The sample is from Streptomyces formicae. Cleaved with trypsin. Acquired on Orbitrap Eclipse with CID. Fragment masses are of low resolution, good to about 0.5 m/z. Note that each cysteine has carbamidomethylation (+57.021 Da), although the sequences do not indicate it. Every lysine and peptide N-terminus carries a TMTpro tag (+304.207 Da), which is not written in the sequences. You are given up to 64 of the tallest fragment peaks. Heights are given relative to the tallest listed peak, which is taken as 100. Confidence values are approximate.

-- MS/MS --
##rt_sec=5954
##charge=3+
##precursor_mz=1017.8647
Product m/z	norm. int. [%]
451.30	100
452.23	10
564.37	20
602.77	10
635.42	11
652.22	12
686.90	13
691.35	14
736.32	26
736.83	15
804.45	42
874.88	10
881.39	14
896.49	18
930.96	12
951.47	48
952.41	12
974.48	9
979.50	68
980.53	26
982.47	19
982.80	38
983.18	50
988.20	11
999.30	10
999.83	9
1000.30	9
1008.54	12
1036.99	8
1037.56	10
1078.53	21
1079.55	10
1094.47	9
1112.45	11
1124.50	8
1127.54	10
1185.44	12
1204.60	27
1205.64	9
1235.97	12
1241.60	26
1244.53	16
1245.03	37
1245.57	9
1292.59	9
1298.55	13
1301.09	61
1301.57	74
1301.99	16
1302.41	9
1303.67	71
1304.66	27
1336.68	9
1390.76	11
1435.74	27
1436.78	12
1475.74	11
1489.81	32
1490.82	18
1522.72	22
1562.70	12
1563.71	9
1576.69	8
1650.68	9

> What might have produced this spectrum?
QEEIFGPVVSVSSFNDFDDAIK
Estimated confidence: 0.99
Could also be: none

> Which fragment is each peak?
451.30 y1; 564.37 y2; 635.42 y3; 1127.54 y7; 1241.60 y8; 1475.74 y10; 1562.70 y11; 874.88 y13++; 974.48 y15++; 1124.50 y18++; 691.35 b3; 804.45 b4; 951.47 b5; 1008.54 b6; 1204.60 b8; 1303.67 b9; 1390.76 b10; 1489.81 b11; 1576.69 b12; 1094.47 b17++; 1245.03 b20++; 1301.57 b21++; 452.23 y1 M+1; 952.41 b5 M+1; 1205.64 b8 M+1; 1304.66 b9 M+1; 1490.82 b11 M+1; 1563.71 y11 M+1

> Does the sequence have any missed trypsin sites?
It has none.

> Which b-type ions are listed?
b3, b4, b5, b6, b8, b9, b10, b11, b12, b17, b20 and b21.